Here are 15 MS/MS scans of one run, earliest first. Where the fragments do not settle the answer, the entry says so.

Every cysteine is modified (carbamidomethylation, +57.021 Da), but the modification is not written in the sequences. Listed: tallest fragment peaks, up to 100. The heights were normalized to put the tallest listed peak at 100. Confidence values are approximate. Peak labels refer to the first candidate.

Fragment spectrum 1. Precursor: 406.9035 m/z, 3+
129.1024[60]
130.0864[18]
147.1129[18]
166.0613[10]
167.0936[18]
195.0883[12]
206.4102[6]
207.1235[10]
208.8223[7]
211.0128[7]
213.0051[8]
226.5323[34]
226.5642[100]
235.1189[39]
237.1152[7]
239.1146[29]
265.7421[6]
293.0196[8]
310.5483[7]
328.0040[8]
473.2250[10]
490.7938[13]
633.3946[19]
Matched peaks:
mz,ion
147.1129,y1 +K
633.3946,y6
490.7938,y9^2 +PHI
239.1146,b2 +TH
473.2250,b4 +PH
237.1152,b4^2
129.1024,y1-H2O
130.0864,y1-NH3
Sequences that fit: {"THPHISTGLKK": 0.90}
Chemical formula: C54H91N17O15
Calculated mass: 1217.6881 Da
Protein: Diaminopimelate decarboxylase (lysA, A0ABX5QU78)
Precursor neutral mass: 1217.689 Da

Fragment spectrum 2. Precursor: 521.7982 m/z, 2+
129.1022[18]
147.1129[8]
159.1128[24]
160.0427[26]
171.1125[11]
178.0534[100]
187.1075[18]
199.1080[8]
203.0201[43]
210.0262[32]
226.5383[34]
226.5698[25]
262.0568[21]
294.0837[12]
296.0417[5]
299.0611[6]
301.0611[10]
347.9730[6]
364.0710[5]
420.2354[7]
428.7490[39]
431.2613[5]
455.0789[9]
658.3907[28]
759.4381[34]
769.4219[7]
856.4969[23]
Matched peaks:
mz,ion
147.1129,y1 +K
431.2613,y4 +NGI
658.3907,y6 +NL
759.4381,y7 +T
856.4969,y8 +P
428.7490,y8^2
187.1075,b2 +VS
129.1022,y1-H2O
420.2354,y8-NH3^2
159.1128,a2
Sequences that fit: {"VSPTNLNGIK": 0.99}
Chemical formula: C45H79N13O15
Calculated mass: 1041.5819 Da
Protein: DUF3798 domain-containing protein (CBS1_05965, A0ABX5QSL4)
Precursor neutral mass: 1041.582 Da

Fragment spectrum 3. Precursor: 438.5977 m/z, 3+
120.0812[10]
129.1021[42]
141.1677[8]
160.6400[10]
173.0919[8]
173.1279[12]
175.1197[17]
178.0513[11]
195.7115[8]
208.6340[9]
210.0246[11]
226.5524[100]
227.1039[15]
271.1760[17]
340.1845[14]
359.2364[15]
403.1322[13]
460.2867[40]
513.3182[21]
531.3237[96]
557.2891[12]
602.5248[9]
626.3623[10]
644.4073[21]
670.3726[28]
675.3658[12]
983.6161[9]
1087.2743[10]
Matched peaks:
mz,ion
175.1197,y1 +R
359.2364,y3 +AI
460.2867,y4 +T
531.3237,y5 +A
644.4073,y6 +I
557.2891,b5
670.3726,b6 +L
271.1760,y2-NH3
513.3182,y5-H2O
173.0919,AT internal
227.1039,PE internal
340.1845,PEL internal
Sequences that fit: {"TTKPELIATAIR": 0.99}
Chemical formula: C58H104N16O18
Calculated mass: 1312.7715 Da
Protein: Branched-chain amino acid ABC transporter substrate-binding protein (CBS1_05025, A0ABX5QS27)
Precursor neutral mass: 1312.771 Da

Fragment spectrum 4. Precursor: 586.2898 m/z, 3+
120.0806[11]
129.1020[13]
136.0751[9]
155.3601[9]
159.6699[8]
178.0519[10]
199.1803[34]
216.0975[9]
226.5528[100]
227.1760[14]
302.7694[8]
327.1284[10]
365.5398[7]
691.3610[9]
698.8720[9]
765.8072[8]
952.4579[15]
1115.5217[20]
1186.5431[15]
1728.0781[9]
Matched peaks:
mz,ion
952.4579,y7
1115.5217,y8 +Y
1186.5431,y9 +A
227.1760,b2 +LL
129.1020,y1-H2O
199.1803,a2
120.0806,imm(F)
136.0751,imm(Y)
Sequences that fit: {"LLENTAYDFNWKDK": 0.90}
Chemical formula: C81H117N19O25
Calculated mass: 1755.8468 Da
Protein: Peptidase S8 (CBS1_04230, A0ABX5QSD6)
Precursor neutral mass: 1755.848 Da

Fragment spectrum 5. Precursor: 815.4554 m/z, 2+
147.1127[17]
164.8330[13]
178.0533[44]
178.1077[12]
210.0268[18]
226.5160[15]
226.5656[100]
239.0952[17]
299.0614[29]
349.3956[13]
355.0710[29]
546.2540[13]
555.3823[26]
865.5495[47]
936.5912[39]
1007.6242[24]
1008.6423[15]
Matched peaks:
mz,ion
147.1127,y1 +K
555.3823,y5
865.5495,y8 +PVN
936.5912,y9 +A
1007.6242,y10 +A
Sequences that fit: {"IGMTGYAAPVNPVVIK": 0.90}
Chemical formula: C75H124N18O20S
Calculated mass: 1628.8960 Da
Protein: ABC transporter substrate-binding protein (CBS1_02595, A0ABX5QQR4)
Precursor neutral mass: 1628.896 Da

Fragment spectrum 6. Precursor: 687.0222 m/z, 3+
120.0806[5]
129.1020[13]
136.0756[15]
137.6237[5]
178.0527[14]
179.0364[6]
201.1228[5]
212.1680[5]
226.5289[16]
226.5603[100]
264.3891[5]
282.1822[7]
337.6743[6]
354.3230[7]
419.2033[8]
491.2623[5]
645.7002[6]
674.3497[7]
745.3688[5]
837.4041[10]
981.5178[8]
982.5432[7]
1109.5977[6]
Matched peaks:
mz,ion
981.5178,y8
491.2623,y8^2
1109.5977,y10 +GA
674.3497,b6
337.6743,b6^2
837.4041,b7 +Y
419.2033,b7^2
129.1020,y1-H2O
282.1822,APL internal
120.0806,imm(F)
136.0756,imm(Y)
Sequences that fit: {"THHALNYIGAPLAWYGFK": 0.60}
Precursor neutral mass: 2058.045 Da

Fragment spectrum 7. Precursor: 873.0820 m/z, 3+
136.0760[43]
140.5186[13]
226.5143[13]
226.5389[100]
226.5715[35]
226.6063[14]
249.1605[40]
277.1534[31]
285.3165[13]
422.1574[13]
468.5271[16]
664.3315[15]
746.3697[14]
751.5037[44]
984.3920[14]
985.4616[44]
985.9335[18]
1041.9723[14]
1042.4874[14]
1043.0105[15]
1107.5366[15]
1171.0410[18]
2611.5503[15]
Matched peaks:
mz,ion
664.3315,y5
746.3697,y12^2
985.4616,y16^2
1171.0410,y19^2 +EEL
277.1534,b2 +LY
1107.5366,b18^2
249.1605,a2
422.1574,YEE internal
136.0760,imm(Y)
Sequences that fit: {"LYEELFSEDENVRTDLPYEQK": 0.90}
Chemical formula: C116H173N27O42
Calculated mass: 2616.2231 Da
Precursor neutral mass: 2616.224 Da

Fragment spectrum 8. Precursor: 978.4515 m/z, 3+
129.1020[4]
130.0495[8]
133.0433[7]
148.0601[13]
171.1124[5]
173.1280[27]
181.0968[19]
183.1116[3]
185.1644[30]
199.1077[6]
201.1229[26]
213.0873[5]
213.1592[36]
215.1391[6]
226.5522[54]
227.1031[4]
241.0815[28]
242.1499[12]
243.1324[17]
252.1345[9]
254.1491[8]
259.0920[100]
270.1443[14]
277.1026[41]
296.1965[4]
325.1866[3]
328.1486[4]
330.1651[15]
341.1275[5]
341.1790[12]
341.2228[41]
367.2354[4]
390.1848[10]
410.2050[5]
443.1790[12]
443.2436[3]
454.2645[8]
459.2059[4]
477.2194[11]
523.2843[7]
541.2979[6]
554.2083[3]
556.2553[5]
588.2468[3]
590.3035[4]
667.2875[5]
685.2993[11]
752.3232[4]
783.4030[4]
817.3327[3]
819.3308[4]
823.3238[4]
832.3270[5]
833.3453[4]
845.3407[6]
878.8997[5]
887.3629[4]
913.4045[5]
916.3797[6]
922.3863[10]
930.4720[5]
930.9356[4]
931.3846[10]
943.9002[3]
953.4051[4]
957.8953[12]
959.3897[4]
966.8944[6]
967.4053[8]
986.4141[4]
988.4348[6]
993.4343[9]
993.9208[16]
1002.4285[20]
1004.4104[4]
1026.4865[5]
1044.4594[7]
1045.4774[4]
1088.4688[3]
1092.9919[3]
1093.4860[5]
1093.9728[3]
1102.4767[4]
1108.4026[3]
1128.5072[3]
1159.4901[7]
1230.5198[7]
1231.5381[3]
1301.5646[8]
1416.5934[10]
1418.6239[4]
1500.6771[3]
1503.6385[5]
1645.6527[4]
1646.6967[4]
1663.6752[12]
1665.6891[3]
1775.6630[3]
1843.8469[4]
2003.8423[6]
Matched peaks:
mz,ion
148.0601,y1 +E
277.1026,y2 +E
390.1848,y3 +I
477.2194,y4 +S
590.3035,y5 +I
930.4720,y9
213.1592,b2 +VL
341.2228,b3 +Q
783.4030,b7
878.8997,b16^2
1843.8469,b17 +S
2003.8423,b18 +C
1002.4285,b18^2
130.0495,y1-H2O
259.0920,y2-H2O
459.2059,y4-H2O
913.4045,b17-H2O^2
993.4343,b18-H2O^2
993.9208,b18-NH3^2
1092.9919,b20-NH3^2
1128.5072,b21-NH3^2
185.1644,a2
252.1345,PTA-H2O internal
270.1443,PTA internal
328.1486,PET internal
330.1651,TDL internal
341.1790,PTAA internal
443.1790,PETD internal
454.2645,PTAAI internal
541.2979,PTAAIS internal
685.2993,PETDLE internal
133.0433,imm(C(cam))
1093.4860,b20-NH3^2 13C
Sequences that fit: {"VLQPETDLECAKDAADSCPTAAISIEE": 0.90}
Chemical formula: C121H197N31O49S2
Calculated mass: 2932.3318 Da
Protein: Ferredoxin (CBS1_07995, A0ABX5QT23)
Precursor neutral mass: 2932.333 Da

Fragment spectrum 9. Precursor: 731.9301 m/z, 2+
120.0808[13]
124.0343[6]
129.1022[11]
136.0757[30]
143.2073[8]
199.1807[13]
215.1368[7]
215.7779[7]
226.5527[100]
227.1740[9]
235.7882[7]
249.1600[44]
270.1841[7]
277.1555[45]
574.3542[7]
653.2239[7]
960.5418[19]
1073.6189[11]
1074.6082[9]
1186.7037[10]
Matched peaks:
mz,ion
574.3542,y5
960.5418,y9
1073.6189,y10 +L
1186.7037,y11 +I
277.1555,b2 +YL
129.1022,y1-H2O
249.1600,a2
199.1807,LI-CO internal
215.1368,LT internal
227.1740,LI internal
136.0757,imm(Y)
Sequences that fit: {"YLILTEGVILNSK": 0.90}
Chemical formula: C68H115N15O20
Calculated mass: 1461.8443 Da
Precursor neutral mass: 1461.846 Da

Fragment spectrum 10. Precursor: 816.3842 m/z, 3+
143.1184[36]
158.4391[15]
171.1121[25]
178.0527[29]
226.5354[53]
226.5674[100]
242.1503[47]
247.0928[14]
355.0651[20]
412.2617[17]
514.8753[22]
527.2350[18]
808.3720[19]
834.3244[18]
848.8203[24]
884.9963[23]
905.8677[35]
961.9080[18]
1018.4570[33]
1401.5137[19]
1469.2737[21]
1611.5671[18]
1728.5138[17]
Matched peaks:
mz,ion
1401.5137,y12
848.8203,y15^2 +ASH
961.9080,y17^2 +LL
1018.4570,y18^2 +L
171.1121,b2 +GI
412.2617,b4 +LQ
143.1184,a2
Sequences that fit: {"GILQLLLASHDGECTTCEMNGK": 0.60}
Precursor neutral mass: 2446.131 Da

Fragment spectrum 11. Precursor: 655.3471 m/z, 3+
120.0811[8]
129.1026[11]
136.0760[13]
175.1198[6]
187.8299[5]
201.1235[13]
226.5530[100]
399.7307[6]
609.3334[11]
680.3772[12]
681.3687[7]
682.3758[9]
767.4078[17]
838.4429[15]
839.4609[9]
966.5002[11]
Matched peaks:
mz,ion
175.1198,y1 +R
609.3334,y5
680.3772,y6 +A
767.4078,y7 +S
838.4429,y8 +A
966.5002,y10 +GA
681.3687,b6-H2O
136.0760,imm(Y)
Sequences that fit: {"INCIVVVAEGAASAYTVAR": 0.90}
Chemical formula: C85H142N24O27S
Calculated mass: 1963.0197 Da
Protein: ATP-dependent 6-phosphofructokinase (pfkA, A0ABX5QTH5)
Precursor neutral mass: 1963.019 Da

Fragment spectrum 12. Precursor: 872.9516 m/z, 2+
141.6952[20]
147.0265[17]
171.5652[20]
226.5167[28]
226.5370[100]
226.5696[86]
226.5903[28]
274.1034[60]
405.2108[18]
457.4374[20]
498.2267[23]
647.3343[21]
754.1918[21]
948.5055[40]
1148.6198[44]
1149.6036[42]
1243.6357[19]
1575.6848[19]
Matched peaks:
mz,ion
405.2108,y4
647.3343,y6 +EL
948.5055,y9 +TTV
1148.6198,y11 +SL
498.2267,b5
274.1034,SEG internal
Sequences that fit: {"[-17.0265]-QLSEGVSLTTVELSNGK": 0.90}
Chemical formula: C74H125N19O29
Calculated mass: 1743.8891 Da
Precursor neutral mass: 1743.889 Da

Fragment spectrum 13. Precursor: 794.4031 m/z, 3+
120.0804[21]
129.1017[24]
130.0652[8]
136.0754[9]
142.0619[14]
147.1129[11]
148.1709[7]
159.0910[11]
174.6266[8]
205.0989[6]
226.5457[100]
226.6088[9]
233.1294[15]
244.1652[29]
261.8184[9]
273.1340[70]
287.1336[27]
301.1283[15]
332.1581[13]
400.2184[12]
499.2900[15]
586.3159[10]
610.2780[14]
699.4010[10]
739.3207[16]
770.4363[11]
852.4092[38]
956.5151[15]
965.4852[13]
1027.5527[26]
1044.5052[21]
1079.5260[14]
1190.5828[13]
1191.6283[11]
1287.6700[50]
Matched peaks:
mz,ion
147.1129,y1 +K
610.2780,y5
739.3207,y6 +E
852.4092,y7 +I
965.4852,y8 +I
1079.5260,y9 +N
287.1336,b3 +SAQ
400.2184,b4 +I
499.2900,b5 +V
129.1017,y1-H2O
1190.5828,y10-NH3
120.0804,imm(F)
136.0754,imm(Y)
Sequences that fit: {"SAQIVVGFAAETQNIIENGYEK": 0.90}
Chemical formula: C105H165N27O36
Calculated mass: 2380.1911 Da
Precursor neutral mass: 2380.187 Da
Probably co-isolated: NWPYAWALLNDPK/2 at m/z 794.40, with y2 244.1652, b2 301.1283, y5 586.3159, y6 699.4010, y7 770.4363, y8 956.5151, y9 1027.5527, y11 1287.6700

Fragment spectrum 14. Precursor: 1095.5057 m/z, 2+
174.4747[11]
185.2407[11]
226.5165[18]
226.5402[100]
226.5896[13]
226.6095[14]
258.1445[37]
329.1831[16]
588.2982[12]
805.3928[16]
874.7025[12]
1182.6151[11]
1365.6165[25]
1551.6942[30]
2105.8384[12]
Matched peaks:
mz,ion
805.3928,y7
1365.6165,y12
1551.6942,y13 +W
258.1445,b3 +SGL
329.1831,b4 +A
Sequences that fit: {"SGLAFYWGTSEWSAEEIEK": 0.90}
Chemical formula: C101H140N22O33
Calculated mass: 2188.9953 Da
Protein: Aldo/keto reductase (CBS1_02535, A0ABX5QQV1)
Precursor neutral mass: 2188.997 Da

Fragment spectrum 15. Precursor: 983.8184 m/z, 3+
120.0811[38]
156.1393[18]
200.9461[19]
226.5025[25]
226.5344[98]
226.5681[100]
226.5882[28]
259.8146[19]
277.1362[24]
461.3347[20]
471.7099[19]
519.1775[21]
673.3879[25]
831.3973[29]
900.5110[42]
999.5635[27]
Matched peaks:
mz,ion
673.3879,y7
900.5110,y9 +QV
999.5635,y10 +V
519.1775,b4
831.3973,b7 +LKA
120.0811,imm(F)
Sequences that fit: {"MEEELKALEESFQQEEVQVEVGGALK": 0.60}
Precursor neutral mass: 2948.433 Da

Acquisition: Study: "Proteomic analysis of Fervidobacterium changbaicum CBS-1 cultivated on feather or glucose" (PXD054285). This sample is of Fervidobacterium changbaicum origin. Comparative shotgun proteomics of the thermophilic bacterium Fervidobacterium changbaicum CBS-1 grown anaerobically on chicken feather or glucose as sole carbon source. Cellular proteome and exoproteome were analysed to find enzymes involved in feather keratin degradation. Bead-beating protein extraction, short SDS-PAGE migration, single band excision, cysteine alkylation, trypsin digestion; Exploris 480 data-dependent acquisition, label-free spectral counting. Recorded for this sample: strain: CBS-1; genome: CP026721. Enzyme used for proteolysis: trypsin. Measurements were performed with Orbitrap Exploris 480 as the instrument.